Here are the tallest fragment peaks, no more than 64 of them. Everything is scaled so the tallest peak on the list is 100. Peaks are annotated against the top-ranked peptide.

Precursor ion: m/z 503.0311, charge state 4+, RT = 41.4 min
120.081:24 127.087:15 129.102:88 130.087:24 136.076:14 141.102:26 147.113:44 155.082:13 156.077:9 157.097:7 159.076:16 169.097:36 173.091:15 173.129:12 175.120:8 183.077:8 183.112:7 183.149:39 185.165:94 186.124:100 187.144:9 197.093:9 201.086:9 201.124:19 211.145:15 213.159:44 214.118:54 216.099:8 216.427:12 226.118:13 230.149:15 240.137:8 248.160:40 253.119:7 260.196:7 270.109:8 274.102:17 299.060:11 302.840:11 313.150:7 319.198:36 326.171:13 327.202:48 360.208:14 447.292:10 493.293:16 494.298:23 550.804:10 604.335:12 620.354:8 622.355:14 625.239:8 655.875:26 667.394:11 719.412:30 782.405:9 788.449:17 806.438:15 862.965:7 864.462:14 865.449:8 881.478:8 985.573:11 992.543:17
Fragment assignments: y1 at 147.113, y2 at 248.160, y3 at 319.198, y4 at 447.292, y9 at 985.573, y9^2 at 493.293, y10^2 at 550.804, y12^2 at 655.875, b2 at 213.159, b3 at 327.202, b17^2 at 881.478, y1-18 at 129.102, y1-17 at 130.087, y2-18 at 230.149, a2 at 185.165, GDP internal at 270.109, TGD internal at 274.102, DPI internal at 326.171
ID: IVNVTGDPIDERGPVKATK - 0.99
Formula: C87H149N25O29; Calculated monoisotopic mass: 2008.0953 Da; Explained intensity: 42%; Bond coverage: 9 of 18; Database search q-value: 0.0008; From protein: ATP synthase subunit beta (ALT_6873, A0AAN4PNT8); Order taken from the database: I1-V2, V4-D7, P8-I9, E11-V15

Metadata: Sample details: material: conidial surface peptides (trypsin shaving); medium: potato dextrose agar. Proteolysis was carried out with trypsin. MS/MS acquired on Q Exactive HF.